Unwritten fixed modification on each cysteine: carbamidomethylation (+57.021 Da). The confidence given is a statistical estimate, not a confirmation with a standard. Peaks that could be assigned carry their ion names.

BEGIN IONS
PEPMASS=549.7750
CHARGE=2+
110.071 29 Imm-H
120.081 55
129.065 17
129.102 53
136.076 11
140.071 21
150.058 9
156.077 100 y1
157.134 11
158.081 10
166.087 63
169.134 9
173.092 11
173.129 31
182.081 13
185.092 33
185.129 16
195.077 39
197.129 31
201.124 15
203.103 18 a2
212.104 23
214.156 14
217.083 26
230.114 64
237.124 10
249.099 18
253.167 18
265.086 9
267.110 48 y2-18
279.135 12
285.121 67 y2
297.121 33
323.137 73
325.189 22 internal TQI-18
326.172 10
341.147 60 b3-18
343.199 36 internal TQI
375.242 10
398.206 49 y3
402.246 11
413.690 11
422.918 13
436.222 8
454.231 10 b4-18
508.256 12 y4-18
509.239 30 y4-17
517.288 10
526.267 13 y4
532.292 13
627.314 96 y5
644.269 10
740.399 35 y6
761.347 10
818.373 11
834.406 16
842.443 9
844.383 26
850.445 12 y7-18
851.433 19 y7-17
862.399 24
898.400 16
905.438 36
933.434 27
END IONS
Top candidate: ETQITQIEH
Chance of being right: 99%
Formula: C46H75N13O18; Intensity explained: 39%; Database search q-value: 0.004; Protein: Keratin, type I cytoskeletal 9 (KRT9, P35527); Residues: 346-354; Organism: Homo sapiens; Measured neutral mass: 1097.535 Da; Termini: one end was not made by the enzyme; Order taken from the database: E1-Q3

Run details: The sample was obtained from Caenorhabditis elegans. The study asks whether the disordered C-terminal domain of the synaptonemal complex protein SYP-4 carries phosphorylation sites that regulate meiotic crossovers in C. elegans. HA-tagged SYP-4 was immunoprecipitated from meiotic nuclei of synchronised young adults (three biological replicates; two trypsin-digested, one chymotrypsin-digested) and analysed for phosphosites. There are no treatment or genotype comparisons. Experimental condition: strain: syp-4::ha(ie29); gfp::cosa-1(meIs8); genotype: HA-tagged SYP-4, GFP-tagged COSA-1; material: meiotic nuclei from germline; time: young adult (48 hours after L1); medium: peptone-enriched nematode growth medium with E. coli OP50; treatment: bait: anti-HA antibody (SYP-4::HA); extract: anti-HA immunoprecipitation, in-gel digestion. enzyme=chymotrypsin.